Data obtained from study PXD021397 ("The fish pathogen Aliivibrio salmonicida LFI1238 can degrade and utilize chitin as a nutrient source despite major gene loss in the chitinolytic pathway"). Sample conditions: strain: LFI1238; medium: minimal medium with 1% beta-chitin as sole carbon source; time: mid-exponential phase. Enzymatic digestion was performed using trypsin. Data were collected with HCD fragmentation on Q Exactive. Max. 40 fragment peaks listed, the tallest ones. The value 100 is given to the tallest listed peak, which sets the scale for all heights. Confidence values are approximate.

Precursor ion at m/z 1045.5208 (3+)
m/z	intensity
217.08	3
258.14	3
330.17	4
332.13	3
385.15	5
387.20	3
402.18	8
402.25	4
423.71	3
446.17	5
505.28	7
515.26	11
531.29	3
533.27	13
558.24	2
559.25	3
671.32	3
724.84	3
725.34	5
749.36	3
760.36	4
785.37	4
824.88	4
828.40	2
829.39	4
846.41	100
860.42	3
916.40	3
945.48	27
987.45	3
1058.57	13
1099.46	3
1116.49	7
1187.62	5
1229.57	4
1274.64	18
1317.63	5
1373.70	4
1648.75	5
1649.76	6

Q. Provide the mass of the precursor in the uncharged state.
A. The value is 3133.541 Da, the product of (m/z − 1.00728) and 3.

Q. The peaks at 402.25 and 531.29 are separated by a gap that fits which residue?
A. The gap comes to 129.04. The residue that fits is glutamate (E), residue mass 129.04.

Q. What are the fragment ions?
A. {"int SE": 217.08, "b3": 258.14, "int SEL": 330.17, "int MAE": 332.13, "b4-H2O": 387.20, "y3": 402.25, "y7 2+": 423.71, "int NMAE": 446.17, "a6": 505.28, "b6-H2O": 515.26, "y4": 531.29, "b6": 533.27, "int PTETE": 558.24, "int PTETEI": 671.32, "y6": 749.36, "y7-H2O": 828.40, "y7-NH3": 829.39, "y7": 846.41, "b9": 860.42, "y8": 945.48, "y9": 1058.57, "y10": 1187.62, "y11": 1274.64, "b13": 1317.63, "y12": 1373.70, "b16": 1648.75, "b16 isotope": 1649.76}

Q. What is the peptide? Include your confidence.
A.
1) GLSFGAPTETEINMAELVSELVPSMEQVR [0.99]

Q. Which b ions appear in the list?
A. b3, b6, b9, b13 and b16.